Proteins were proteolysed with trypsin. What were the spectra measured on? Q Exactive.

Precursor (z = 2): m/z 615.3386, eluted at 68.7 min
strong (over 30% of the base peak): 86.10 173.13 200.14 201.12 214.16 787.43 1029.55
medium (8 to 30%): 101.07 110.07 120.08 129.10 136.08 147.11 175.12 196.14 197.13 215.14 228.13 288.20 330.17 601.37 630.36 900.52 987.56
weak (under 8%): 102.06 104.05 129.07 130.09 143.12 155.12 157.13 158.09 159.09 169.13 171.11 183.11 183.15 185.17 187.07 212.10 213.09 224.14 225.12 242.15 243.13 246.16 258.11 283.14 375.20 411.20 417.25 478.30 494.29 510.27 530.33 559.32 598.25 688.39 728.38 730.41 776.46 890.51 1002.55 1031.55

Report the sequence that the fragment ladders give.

The 2+ precursor at m/z 615.3386 corresponds to a neutral mass of 1228.663 Da.

With water plus a proton (19.018) as the starting point, the y ladder from the C-terminus reads:
y1 175.12: +156.10 = R
y2 288.20: +113.08 = L/I
y3 417.25: +129.05 = E
y4 530.33: +113.08 = L/I
y5 601.37: +71.04 = A
y6 730.41: +129.04 = E
y7 787.43: +57.02 = G
y8 900.52: +113.09 = L/I
y9 1029.55: +129.03 = E
Step from the last y ion to MH+: 200.12 = possibly L/I + S, or T + V (order not shown)

b-ion series, N-terminus onward, starting at 1.007 (a proton):
b2 201.12: +200.11 = possibly L/I + S, or T + V (order not shown)
b3 330.17: +129.05 = E

So far the sequence reads <gap 200.11>ELGEALELR, with masses in place of the unread parts. L = Leu or Ile.

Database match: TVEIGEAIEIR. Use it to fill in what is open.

TV accounts for the 200.11 gap (calc. 200.116).
Calculated mass 1228.666 Da; observed 1228.663 Da.

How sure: 99%
Peaks accounted for:
- immonium L/I, 86.10
- immonium E, 102.06
- int(IG-CO), 143.12
- y1-NH3, 158.09
- int(IG), 171.11
- a2, 173.13
- y1, 175.12
- b2-H2O, 183.11
- int(GE), 187.07
- b2, 201.12
- int(EI-CO), 215.14
- int(EI-H2O), 225.12
- int(EI), 243.13
- int(GEA), 258.11
- y2, 288.20
- b3, 330.17
- y3, 417.25
- y4, 530.33
- y5, 601.37
- y6, 730.41
- y7, 787.43
- y8, 900.52
- y9, 1029.55